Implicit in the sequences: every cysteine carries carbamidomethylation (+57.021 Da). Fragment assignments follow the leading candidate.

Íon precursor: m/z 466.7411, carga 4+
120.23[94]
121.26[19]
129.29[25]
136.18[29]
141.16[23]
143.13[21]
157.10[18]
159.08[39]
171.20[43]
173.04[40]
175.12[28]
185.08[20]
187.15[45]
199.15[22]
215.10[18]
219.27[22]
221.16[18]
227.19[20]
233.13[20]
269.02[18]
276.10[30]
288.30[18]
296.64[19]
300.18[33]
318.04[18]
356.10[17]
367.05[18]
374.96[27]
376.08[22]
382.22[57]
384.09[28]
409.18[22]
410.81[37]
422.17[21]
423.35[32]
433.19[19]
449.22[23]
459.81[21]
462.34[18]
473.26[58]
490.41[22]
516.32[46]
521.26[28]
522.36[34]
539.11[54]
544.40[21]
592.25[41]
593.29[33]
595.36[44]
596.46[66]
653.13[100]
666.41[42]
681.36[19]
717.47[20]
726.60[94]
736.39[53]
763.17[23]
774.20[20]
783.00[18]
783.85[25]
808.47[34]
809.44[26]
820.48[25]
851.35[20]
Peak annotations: 175.12: y1 +R; 423.35: y3 +TF; 808.47: y7; 473.26: y8++ +H; 539.11: y9++ +M; 596.46: y10++ +D; 653.13: y11++ +I; 726.60: y12++ +F; 783.00: y13++ +I; 522.36: y13+++; 171.20: b2 +LG; 300.18: b3 +E; 157.10: y1-H2O; 763.17: b14-H2O++; 143.13: a2; 462.34: parent-H2O++++; 120.23: imm(F)
Interpretation: LGEIFIDMHKEGATFR
Probability correct: 99%
PTMs: none | Calculated monoisotopic mass: 1862.9349 Da | Intensity explained: 38% | Measured neutral mass: 1862.935 Da

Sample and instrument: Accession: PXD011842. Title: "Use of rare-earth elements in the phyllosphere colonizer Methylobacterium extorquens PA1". Sample organism: Methylorubrum extorquens PA1. Sample conditions: strain: PA1; material: bacterial cells. Enzymatic digestion was performed using trypsin. Run on Orbitrap Fusion, fragmented with HCD. Fragment m/z values are accurate only to about 0.5.